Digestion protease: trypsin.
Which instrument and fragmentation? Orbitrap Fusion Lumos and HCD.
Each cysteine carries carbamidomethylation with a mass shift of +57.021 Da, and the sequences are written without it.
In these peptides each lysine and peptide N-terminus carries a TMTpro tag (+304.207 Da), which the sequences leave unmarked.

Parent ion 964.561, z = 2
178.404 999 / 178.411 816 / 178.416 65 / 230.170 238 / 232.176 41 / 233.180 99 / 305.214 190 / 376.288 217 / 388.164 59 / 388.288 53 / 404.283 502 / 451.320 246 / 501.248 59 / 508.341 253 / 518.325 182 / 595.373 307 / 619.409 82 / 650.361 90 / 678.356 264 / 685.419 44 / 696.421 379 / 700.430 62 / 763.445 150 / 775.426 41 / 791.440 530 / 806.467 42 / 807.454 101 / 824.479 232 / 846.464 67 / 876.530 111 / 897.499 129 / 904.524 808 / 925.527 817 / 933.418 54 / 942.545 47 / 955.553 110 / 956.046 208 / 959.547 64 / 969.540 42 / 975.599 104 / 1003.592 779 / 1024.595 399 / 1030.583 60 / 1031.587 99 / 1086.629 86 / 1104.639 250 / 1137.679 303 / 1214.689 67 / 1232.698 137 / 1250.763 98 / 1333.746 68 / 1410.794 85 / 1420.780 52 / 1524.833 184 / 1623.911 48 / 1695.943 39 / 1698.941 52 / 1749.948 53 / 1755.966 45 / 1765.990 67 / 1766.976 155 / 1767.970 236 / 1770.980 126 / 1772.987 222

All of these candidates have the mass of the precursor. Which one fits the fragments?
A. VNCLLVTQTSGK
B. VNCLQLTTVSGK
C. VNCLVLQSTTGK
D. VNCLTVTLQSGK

Pick A, VNCLLVTQTSGK.

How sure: 0.99
Peak identities:
m/z 305.214: whole tag
m/z 376.288: a1
m/z 388.164: int(NCL)
m/z 404.283: b1
m/z 451.320: y1
m/z 501.248: int(NCLL)
m/z 508.341: y2
m/z 518.325: b2
m/z 595.373: y3
m/z 650.361: a3
m/z 678.356: b3
m/z 696.421: y4
m/z 763.445: a4
m/z 791.440: b4
m/z 806.467: y5-H2O
m/z 807.454: y5-NH3
m/z 824.479: y5
m/z 876.530: a5
m/z 904.524: b5
m/z 925.527: y6
m/z 955.553: p-H2O 2+
m/z 956.046: p-NH3 2+
m/z 975.599: a6
m/z 1003.592: b6
m/z 1024.595: y7
m/z 1086.629: b7-H2O
m/z 1104.639: b7
m/z 1137.679: y8
m/z 1214.689: b8-H2O
m/z 1232.698: b8
m/z 1250.763: y9
m/z 1333.746: b9
m/z 1410.794: y10
m/z 1420.780: b10
m/z 1524.833: y11